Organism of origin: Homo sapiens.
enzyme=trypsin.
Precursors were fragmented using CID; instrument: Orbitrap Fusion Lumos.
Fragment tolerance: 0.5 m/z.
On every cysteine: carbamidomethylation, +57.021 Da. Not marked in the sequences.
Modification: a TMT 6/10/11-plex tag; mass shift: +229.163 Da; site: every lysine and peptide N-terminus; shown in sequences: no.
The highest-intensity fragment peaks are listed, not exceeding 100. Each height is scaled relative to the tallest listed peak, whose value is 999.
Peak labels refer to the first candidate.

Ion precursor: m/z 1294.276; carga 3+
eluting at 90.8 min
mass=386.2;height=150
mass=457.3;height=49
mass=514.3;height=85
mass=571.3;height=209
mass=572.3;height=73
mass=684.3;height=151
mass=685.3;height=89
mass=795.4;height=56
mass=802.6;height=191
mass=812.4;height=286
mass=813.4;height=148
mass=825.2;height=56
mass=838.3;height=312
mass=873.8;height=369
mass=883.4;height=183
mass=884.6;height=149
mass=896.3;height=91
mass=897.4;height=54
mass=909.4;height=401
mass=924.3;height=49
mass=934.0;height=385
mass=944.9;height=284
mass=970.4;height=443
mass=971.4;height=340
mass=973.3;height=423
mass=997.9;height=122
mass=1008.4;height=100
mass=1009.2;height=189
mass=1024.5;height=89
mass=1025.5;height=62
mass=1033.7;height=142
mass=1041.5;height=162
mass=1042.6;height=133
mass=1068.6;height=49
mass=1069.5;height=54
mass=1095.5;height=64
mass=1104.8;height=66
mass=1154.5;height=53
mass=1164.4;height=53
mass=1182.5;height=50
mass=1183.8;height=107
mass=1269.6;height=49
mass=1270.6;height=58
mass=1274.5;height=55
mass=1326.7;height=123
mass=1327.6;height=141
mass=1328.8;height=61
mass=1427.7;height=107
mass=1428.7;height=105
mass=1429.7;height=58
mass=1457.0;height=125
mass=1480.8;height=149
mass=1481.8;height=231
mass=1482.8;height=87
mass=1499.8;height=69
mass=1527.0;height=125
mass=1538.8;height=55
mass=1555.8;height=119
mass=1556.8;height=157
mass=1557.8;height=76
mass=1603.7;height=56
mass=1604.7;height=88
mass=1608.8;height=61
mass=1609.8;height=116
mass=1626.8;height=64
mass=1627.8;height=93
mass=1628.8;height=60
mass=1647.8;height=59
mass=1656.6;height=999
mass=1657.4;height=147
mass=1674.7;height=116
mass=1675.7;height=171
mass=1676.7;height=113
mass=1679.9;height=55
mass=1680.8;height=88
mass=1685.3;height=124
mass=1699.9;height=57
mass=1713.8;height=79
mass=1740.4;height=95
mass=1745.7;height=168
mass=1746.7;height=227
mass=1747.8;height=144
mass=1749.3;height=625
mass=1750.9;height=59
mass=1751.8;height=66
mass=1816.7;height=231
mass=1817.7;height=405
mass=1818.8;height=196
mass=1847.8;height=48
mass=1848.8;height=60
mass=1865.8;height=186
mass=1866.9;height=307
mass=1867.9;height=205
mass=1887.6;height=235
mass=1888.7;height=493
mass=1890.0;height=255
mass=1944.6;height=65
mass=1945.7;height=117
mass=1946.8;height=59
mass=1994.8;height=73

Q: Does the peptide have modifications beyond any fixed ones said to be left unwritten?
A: Yes, modified as follows: phosphorylation on S5.

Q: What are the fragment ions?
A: y3 at 386.2; y4 at 457.3; y5 at 514.3; y6 at 571.3; y6 isotope at 572.3; y7 at 684.3; y7 isotope at 685.3; y8-NH3 at 795.4; y8 at 812.4; y8 isotope at 813.4; y9 at 883.4; y10 at 970.4; y10 isotope at 971.4; y23++ at 997.9; b20-H3PO4++ or b19++ at 1008.4; y11 at 1041.5; y11 isotope at 1042.6; y25++ at 1068.6; y12 at 1154.5; y13 at 1269.6; b10 at 1274.5; y14 at 1326.7; y15 at 1427.7; y15 isotope at 1428.7; b31++ at 1499.8; y17 at 1555.8; b13 at 1603.7; y18-H2O at 1608.8; y18 at 1626.8; b15-H3PO4 at 1647.8; b14-H2O at 1656.6; b14-H2O isotope at 1657.4; b14 at 1674.7; y19-H2O at 1679.9; y19-NH3 at 1680.8; b15 at 1745.7; b16 at 1816.7; y21-H2O at 1847.8; y21 at 1865.8; b17 at 1887.6; b18 at 1944.6

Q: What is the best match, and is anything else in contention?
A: IGPPS[+79.9663]PGDDEEEAAAAAGAPAAAGATGDLASAQLGGAPNR (99%)